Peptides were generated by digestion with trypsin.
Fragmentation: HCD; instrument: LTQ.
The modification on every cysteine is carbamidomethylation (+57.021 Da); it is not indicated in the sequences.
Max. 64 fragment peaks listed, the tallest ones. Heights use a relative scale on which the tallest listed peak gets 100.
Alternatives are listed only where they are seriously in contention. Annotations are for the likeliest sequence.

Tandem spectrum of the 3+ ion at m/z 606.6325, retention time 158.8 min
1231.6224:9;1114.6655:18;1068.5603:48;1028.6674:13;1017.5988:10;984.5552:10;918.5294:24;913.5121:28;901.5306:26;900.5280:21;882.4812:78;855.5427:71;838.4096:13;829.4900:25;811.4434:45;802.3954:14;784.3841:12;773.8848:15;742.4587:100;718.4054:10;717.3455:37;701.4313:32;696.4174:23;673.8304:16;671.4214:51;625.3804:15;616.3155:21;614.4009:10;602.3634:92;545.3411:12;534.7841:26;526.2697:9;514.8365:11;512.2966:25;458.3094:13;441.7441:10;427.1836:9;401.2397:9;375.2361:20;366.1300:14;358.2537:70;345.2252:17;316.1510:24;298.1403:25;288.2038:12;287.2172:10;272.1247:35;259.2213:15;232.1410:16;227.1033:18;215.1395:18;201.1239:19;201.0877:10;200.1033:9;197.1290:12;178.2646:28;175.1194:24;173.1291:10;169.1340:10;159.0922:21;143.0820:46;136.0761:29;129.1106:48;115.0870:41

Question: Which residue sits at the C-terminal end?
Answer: Arginine, i.e. R.

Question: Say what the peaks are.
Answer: 175.12 [y1]; 288.20 [y2]; 375.24 [y3]; 512.30 [y4]; 625.38 [y5]; 696.42 [y6]; 811.44 [y7]; 882.48 [y8]; 441.74 [y8^2]; 1068.56 [y9]; 534.78 [y9^2]; 1231.62 [y10]; 616.32 [y10^2]; 673.83 [y11^2]; 717.35 [y12^2]; 773.88 [y13^2]; 838.41 [y14^2]; 143.08 [b2]; 272.12 [b3]; 526.27 [y9-NH3^2]; 115.09 [a2]; 366.13 [int SDY]; 136.08 [immonium Y]; 159.09 [immonium W]

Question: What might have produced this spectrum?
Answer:
- AAELSDYWADALHSLR (99%)
Probably mixed in: LSDISGQTLAQVGSIIGR (3+), giving 201.12 [b2]; 232.14 [y2]; 316.15 [b3]; 345.23 [y3]; 458.31 [y4]; 545.34 [y5]; 602.36 [y6]; 701.43 [y7]; 802.40 [b8]; 829.49 [y8]; 900.53 [y9]; 1114.67 [y11]